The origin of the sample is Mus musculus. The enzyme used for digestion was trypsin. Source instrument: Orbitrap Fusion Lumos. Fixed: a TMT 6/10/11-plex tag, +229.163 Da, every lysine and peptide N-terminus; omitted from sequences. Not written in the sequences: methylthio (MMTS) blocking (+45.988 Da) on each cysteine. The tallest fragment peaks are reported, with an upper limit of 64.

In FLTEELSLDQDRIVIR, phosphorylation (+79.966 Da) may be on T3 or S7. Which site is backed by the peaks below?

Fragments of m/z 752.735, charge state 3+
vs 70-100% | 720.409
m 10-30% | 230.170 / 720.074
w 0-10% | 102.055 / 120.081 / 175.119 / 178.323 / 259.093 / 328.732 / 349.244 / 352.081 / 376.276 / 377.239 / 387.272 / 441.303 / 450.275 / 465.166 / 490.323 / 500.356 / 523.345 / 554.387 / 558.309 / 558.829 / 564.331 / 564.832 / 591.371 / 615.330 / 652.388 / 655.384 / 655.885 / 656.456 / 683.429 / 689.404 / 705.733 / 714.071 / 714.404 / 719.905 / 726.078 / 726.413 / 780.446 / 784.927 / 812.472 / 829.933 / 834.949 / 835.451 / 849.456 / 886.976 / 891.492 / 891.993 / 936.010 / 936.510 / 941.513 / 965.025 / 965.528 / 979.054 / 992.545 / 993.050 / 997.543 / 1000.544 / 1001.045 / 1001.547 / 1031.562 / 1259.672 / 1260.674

The modification sits at S7, so the peptide is FLTEELS(+79.97)LDQDRIVIR. The ions b3 at 591.371 and b5 at 849.456 fit S7 and not T3.

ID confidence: almost certain, 99%
Peak identities:
- 102.055: imm E
- 120.081: imm F
- 175.119: y1
- 230.170: cleaved tag
- 259.093: EE internal
- 328.732: y5 2+
- 349.244: a1
- 377.239: b1
- 387.272: y3
- 450.275: y7 2+
- 490.323: b2
- 500.356: y4
- 564.331: y9 2+
- 564.832: y9 2+ isotope
- 591.371: b3
- 655.384: y11-H3PO4 2+
- 655.885: y11-H3PO4 2+ isotope
- 656.456: y5
- 719.905: y12-H3PO4 2+
- 720.074: precursor-H3PO4 3+
- 720.409: b4
- 829.933: b12-H3PO4 2+
- 834.949: y14-H3PO4 2+
- 835.451: y14-H3PO4 2+ isotope
- 849.456: b5
- 891.492: y15-H3PO4 2+
- 891.993: y15-H3PO4 2+ isotope
- 936.010: b14-H3PO4 2+
- 936.510: b14-H3PO4 2+ isotope
- 992.545: b15-H3PO4 2+
- 993.050: b15-H3PO4 2+ isotope
- 997.543: y8-NH3
- 1031.562: b7-H3PO4
- 1259.672: b9-H3PO4
- 1260.674: b9-H3PO4 isotope